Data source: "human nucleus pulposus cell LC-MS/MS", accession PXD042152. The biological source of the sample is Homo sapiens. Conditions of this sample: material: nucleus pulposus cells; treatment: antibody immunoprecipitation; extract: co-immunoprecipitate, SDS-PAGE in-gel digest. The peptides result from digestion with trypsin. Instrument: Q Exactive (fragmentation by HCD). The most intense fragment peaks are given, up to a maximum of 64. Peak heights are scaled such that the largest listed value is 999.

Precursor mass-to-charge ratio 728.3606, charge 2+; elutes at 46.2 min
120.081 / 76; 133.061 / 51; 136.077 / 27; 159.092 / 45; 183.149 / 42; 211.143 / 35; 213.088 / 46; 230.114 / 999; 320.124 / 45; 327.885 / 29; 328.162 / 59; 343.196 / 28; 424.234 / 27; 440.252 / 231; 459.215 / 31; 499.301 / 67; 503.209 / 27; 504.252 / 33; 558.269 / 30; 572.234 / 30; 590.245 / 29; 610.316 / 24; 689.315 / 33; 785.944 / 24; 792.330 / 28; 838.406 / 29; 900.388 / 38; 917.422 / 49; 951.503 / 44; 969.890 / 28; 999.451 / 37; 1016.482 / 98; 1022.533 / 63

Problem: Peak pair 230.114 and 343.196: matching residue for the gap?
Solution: The spacing of 113.082 matches leucine or isoleucine (L/I), whose residue mass is 113.084.

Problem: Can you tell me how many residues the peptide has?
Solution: Residue count: 13.

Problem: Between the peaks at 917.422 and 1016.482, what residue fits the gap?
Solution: The interval measures 99.060 and matches valine (V), residue mass 99.068.

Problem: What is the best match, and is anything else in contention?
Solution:
* MEDTLVNNVPLPN (prob. 99%)

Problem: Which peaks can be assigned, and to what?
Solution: 133.061 -> y(1); 183.149 -> internal-PL-CO; 211.143 -> internal-PL; 213.088 -> y(2)-NH3; 230.114 -> y(2); 328.162 -> internal-VNN; 343.196 -> y(3); 440.252 -> y(4); 572.234 -> b(5)-H2O; 590.245 -> b(5); 689.315 -> b(6); 900.388 -> b(8)-NH3; 917.422 -> b(8); 999.451 -> b(9)-NH3; 1016.482 -> b(9)

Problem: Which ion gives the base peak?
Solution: m/z 230.114, ion y(2), the last 2 residues (PN), charge 1+.

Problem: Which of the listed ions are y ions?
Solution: y1, y2, y3 and y4.